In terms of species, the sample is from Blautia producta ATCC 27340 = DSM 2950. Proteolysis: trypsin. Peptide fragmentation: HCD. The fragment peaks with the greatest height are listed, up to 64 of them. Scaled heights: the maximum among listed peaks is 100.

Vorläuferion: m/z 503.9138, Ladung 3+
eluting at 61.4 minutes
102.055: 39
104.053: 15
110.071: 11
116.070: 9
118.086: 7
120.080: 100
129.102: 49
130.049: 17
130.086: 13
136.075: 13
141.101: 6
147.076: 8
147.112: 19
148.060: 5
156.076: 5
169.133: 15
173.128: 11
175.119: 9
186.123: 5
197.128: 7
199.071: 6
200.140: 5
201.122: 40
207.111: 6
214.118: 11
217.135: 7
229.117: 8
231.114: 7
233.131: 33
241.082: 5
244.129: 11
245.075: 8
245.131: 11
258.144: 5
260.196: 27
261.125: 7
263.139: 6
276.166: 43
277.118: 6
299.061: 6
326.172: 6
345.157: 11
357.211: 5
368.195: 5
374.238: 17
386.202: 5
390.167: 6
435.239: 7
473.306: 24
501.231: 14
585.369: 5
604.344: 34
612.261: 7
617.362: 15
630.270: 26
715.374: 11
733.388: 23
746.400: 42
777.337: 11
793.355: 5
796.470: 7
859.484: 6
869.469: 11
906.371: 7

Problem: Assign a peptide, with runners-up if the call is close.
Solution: KQEDEFEMVNLK
P(correct): 98%

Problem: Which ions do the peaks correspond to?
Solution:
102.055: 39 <immonium E>
104.053: 15 <immonium M>
110.071: 11 <unknown>
116.070: 9 <unknown>
118.086: 7 <unknown>
120.080: 100 <b2-18(2+)>
129.102: 49 <y1-18>
130.049: 17 <unknown>
130.086: 13 <y1-17>
136.075: 13 <unknown>
141.101: 6 <unknown>
147.076: 8 <unknown>
147.112: 19 <y1>
148.060: 5 <unknown>
156.076: 5 <unknown>
169.133: 15 <unknown>
173.128: 11 <unknown>
175.119: 9 <unknown>
186.123: 5 <unknown>
197.128: 7 <unknown>
199.071: 6 <unknown>
200.140: 5 <unknown>
201.122: 40 <unknown>
207.111: 6 <unknown>
214.118: 11 <unknown>
217.135: 7 <unknown>
229.117: 8 <unknown>
231.114: 7 <unknown>
233.131: 33 <unknown>
241.082: 5 <unknown>
244.129: 11 <unknown>
245.075: 8 <unknown>
245.131: 11 <unknown>
258.144: 5 <unknown>
260.196: 27 <y2>
261.125: 7 <unknown>
263.139: 6 <unknown>
276.166: 43 <unknown>
277.118: 6 <unknown>
299.061: 6 <unknown>
326.172: 6 <unknown>
345.157: 11 <int MVN>
357.211: 5 <y3-17>
368.195: 5 <b3-18>
374.238: 17 <y3>
386.202: 5 <b3>
390.167: 6 <unknown>
435.239: 7 <unknown>
473.306: 24 <y4>
501.231: 14 <b4>
585.369: 5 <unknown>
604.344: 34 <y5>
612.261: 7 <b5-18>
617.362: 15 <unknown>
630.270: 26 <b5>
715.374: 11 <y6-18>
733.388: 23 <y6>
746.400: 42 <unknown>
777.337: 11 <b6>
793.355: 5 <unknown>
796.470: 7 <unknown>
859.484: 6 <unknown>
869.469: 11 <unknown>
906.371: 7 <unknown>

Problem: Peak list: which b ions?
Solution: b3, b4, b5 and b6.

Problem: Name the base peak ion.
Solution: The ion observed at m/z 120.080 is b2-18(2+). It represents the first 2 residues (KQ), charge 2+ after loss of water.